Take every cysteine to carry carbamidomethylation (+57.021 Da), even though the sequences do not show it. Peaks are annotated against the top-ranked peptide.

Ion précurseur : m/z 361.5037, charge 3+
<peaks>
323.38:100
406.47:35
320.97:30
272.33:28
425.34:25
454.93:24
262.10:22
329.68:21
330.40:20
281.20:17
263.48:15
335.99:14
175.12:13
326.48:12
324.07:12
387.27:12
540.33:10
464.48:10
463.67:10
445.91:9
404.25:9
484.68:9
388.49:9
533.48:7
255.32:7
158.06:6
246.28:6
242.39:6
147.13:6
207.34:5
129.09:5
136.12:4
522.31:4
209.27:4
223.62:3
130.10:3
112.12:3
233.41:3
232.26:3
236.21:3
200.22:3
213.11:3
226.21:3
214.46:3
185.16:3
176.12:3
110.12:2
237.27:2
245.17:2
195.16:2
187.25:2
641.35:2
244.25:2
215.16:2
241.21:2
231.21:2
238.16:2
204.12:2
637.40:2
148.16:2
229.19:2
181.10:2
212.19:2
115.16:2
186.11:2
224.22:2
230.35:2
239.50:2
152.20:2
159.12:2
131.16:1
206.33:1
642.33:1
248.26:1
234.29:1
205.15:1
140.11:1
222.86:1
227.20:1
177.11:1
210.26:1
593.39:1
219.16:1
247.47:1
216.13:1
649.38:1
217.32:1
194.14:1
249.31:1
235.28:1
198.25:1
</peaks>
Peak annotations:
| m/z | ion |
|---|---|
| 175.12 | y1 |
| 262.10 | y2 |
| 425.34 | y3 |
| 540.33 | y4 |
| 406.47 | y6++ |
| 484.68 | y7++ |
| 323.38 | y7+++ |
| 387.27 | b3 |
| 329.68 | b5++ |
| 454.93 | b7++ |
| 320.97 | b5-H2O++ |
| 445.91 | b7-H2O++ |
| 272.33 | b4++ or b2 |
| 136.12 | imm Y |
Rank 1: DRDRDYSR (prob. 0.99)
Formula: C42H67N17O17 | Calculated mass: 1081.4901 Da | Error: -0.7 ppm | Cleavages seen: 7 of 7 | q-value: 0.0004 | Species: Homo sapiens | Residues the ladder does not order: none

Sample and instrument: The sample was taken from Homo sapiens. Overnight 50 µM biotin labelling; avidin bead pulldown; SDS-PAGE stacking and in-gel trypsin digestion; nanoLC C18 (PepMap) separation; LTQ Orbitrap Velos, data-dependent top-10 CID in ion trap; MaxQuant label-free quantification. The protease here was trypsin. Acquired on LTQ Orbitrap Velos. Fragment tolerance: 0.5 m/z.